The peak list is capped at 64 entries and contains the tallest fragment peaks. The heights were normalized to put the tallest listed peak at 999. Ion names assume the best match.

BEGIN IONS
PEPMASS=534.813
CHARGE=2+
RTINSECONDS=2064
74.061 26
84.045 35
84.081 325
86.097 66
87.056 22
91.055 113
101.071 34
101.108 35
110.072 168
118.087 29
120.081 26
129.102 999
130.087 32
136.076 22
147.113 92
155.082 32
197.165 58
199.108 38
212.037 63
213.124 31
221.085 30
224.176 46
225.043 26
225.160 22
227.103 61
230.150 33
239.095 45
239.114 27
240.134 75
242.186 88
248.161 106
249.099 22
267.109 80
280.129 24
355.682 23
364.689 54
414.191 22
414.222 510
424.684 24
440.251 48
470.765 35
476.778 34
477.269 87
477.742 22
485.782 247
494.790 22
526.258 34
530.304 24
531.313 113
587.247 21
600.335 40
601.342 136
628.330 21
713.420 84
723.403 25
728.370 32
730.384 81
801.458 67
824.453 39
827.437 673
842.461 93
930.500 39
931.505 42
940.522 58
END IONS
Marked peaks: 827.437 [y7] | 414.222 [y7²⁺] | 84.081 [immonium K-NH3] | 601.342 [y5] | 242.186 [b2] | 730.384 [y6] | 86.097 [immonium L/I] | 940.522 [y8] | 224.176 [b2-H2O] | 84.045 [immonium E-H2O] | 101.108 [a1] | 470.765 [y8²⁺] | 101.071 [immonium Q] | 118.087 [y1] | 530.304 [y4] | 225.160 [b2-NH3]
Peptide matches:
1. KLPEAQQRV (0.99)
Modified residues: none; Formula: C46H81N15O14; Intensity explained: 39%; Bond coverage: 6 of 8; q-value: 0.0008; Protein match: Rho guanine nucleotide exchange factor 7 (ARHGEF7, Q14155); Measured neutral mass: 1067.611 Da

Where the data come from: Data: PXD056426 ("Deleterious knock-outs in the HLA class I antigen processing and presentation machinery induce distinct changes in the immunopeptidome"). Species of origin: Homo sapiens. Sample conditions: strain: HAP1; material: cultured cells; extract: HLA class I immunopeptides (W6/32 immunoprecipitation). Protease treatment was omitted before the peptides were measured. Instrument: Q Exactive HF (fragmentation by HCD).